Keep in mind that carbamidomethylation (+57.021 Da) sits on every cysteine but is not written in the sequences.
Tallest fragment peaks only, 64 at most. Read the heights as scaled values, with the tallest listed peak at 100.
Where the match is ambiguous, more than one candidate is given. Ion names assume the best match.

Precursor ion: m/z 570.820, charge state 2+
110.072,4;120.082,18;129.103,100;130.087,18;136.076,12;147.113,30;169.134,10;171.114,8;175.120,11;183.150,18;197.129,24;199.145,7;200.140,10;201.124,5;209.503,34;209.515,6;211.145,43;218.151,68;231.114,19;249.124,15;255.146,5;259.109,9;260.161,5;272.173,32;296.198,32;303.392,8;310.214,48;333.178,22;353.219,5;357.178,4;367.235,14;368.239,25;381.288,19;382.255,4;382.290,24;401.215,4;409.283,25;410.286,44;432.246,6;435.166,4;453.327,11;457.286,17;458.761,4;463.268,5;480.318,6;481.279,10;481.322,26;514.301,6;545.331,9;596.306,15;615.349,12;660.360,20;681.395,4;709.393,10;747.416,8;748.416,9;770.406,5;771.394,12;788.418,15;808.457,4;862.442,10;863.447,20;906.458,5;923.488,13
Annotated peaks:
* 147.113 = y1
* 218.151 = y2
* 333.178 = y3
* 432.246 = y4
* 545.331 = y5
* 660.360 = y6
* 788.418 = y7
* 458.761 = y8++
* 353.219 = b3
* 481.279 = b4
* 596.306 = b5
* 709.393 = b6
* 808.457 = b7
* 923.488 = b8
* 129.103 = y1-H2O
* 130.087 = y1-NH3
* 200.140 = y2-H2O
* 201.124 = y2-NH3
* 770.406 = y7-H2O
* 771.394 = y7-NH3
* 463.268 = b4-H2O
* 906.458 = b8-NH3
* 197.129 = a2
* 681.395 = a6
* 357.178 = int(QDL)
Candidate: (pyro)-QLKQDLVDAK
Assignment confidence: 0.99
PTMs: cyclisation to pyroglutamate on the N-terminus; Formula: C50H85N13O17; Calculated mass: 1139.6186 Da; Explained intensity: 40%; Backbone bonds with an ion: 8 of 9; Source protein: Mitochondrial transcription factor A, isoform B (TFAM, Q86BR8); Protein positions: 159-168; Order not shown by the fragments: Q1-L2

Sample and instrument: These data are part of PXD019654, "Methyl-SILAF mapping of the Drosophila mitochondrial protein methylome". The sample was prepared from Drosophila melanogaster. Proteins were proteolysed with trypsin. The fragmentation method was HCD.